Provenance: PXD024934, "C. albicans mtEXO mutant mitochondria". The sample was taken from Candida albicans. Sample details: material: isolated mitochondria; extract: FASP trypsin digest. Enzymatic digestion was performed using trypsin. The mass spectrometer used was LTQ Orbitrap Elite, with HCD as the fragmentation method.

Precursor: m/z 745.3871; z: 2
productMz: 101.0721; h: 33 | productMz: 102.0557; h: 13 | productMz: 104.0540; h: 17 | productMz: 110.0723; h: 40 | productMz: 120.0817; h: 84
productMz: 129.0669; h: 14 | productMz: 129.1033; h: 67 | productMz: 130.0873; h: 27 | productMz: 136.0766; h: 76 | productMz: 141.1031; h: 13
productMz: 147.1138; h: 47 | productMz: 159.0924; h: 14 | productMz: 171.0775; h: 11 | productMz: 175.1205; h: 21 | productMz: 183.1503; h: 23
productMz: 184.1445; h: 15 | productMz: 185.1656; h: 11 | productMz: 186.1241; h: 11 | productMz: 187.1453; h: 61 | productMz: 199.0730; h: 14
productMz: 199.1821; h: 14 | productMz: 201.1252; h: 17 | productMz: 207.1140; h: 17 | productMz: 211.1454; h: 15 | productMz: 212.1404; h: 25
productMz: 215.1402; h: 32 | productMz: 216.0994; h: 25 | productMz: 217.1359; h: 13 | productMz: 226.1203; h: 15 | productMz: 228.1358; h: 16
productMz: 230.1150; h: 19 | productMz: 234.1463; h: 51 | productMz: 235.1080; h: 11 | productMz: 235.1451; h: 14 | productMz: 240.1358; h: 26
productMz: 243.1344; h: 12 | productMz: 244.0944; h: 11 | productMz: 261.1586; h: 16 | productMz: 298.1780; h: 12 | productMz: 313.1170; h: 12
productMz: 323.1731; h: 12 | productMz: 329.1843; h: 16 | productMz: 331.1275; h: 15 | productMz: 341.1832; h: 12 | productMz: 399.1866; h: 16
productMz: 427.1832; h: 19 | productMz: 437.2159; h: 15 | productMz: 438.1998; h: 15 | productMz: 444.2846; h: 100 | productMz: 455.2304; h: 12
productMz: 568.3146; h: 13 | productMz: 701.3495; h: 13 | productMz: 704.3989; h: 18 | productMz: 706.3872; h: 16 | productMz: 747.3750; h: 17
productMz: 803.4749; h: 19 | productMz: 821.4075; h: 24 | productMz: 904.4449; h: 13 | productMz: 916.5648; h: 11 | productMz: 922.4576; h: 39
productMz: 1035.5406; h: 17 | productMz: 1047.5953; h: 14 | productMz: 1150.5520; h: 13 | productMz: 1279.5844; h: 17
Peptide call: (-17.03)-QSDIM(+15.99)IVAGTLTNK
Chance of being right: 90%
Calculated monoisotopic mass: 1488.7494 Da
Precursor mass error: +6.9 ppm
Share of listed intensity explained: 21%
Bond coverage: 7 of 13
Protein's organism: Candida albicans
Order not fixed by the main ion series: Q1-S2, D3-I4, A8-T12
Assigned peaks:
productMz: 101.0721; h: 33; id: imm Q | productMz: 102.0557; h: 13; id: unknown | productMz: 104.0540; h: 17; id: imm M | productMz: 110.0723; h: 40; id: unknown | productMz: 120.0817; h: 84; id: unknown
productMz: 129.0669; h: 14; id: unknown | productMz: 129.1033; h: 67; id: y1-H2O | productMz: 130.0873; h: 27; id: y1-NH3 | productMz: 136.0766; h: 76; id: unknown | productMz: 141.1031; h: 13; id: unknown
productMz: 147.1138; h: 47; id: y1 | productMz: 159.0924; h: 14; id: unknown | productMz: 171.0775; h: 11; id: a2 | productMz: 175.1205; h: 21; id: unknown | productMz: 183.1503; h: 23; id: unknown
productMz: 184.1445; h: 15; id: unknown | productMz: 185.1656; h: 11; id: unknown | productMz: 186.1241; h: 11; id: unknown | productMz: 187.1453; h: 61; id: unknown | productMz: 199.0730; h: 14; id: b2
productMz: 199.1821; h: 14; id: unknown | productMz: 201.1252; h: 17; id: unknown | productMz: 207.1140; h: 17; id: unknown | productMz: 211.1454; h: 15; id: unknown | productMz: 212.1404; h: 25; id: unknown
productMz: 215.1402; h: 32; id: unknown | productMz: 216.0994; h: 25; id: unknown | productMz: 217.1359; h: 13; id: unknown | productMz: 226.1203; h: 15; id: unknown | productMz: 228.1358; h: 16; id: unknown
productMz: 230.1150; h: 19; id: unknown | productMz: 234.1463; h: 51; id: unknown | productMz: 235.1080; h: 11; id: unknown | productMz: 235.1451; h: 14; id: unknown | productMz: 240.1358; h: 26; id: unknown
productMz: 243.1344; h: 12; id: unknown | productMz: 244.0944; h: 11; id: unknown | productMz: 261.1586; h: 16; id: y2 | productMz: 298.1780; h: 12; id: unknown | productMz: 313.1170; h: 12; id: unknown
productMz: 323.1731; h: 12; id: unknown | productMz: 329.1843; h: 16; id: unknown | productMz: 331.1275; h: 15; id: unknown | productMz: 341.1832; h: 12; id: unknown | productMz: 399.1866; h: 16; id: unknown
productMz: 427.1832; h: 19; id: b4 | productMz: 437.2159; h: 15; id: unknown | productMz: 438.1998; h: 15; id: unknown | productMz: 444.2846; h: 100; id: unknown | productMz: 455.2304; h: 12; id: unknown
productMz: 568.3146; h: 13; id: unknown | productMz: 701.3495; h: 13; id: unknown | productMz: 704.3989; h: 18; id: y7 | productMz: 706.3872; h: 16; id: unknown | productMz: 747.3750; h: 17; id: unknown
productMz: 803.4749; h: 19; id: y8 | productMz: 821.4075; h: 24; id: unknown | productMz: 904.4449; h: 13; id: unknown | productMz: 916.5648; h: 11; id: y9 | productMz: 922.4576; h: 39; id: unknown
productMz: 1035.5406; h: 17; id: unknown | productMz: 1047.5953; h: 14; id: unknown | productMz: 1150.5520; h: 13; id: unknown | productMz: 1279.5844; h: 17; id: unknown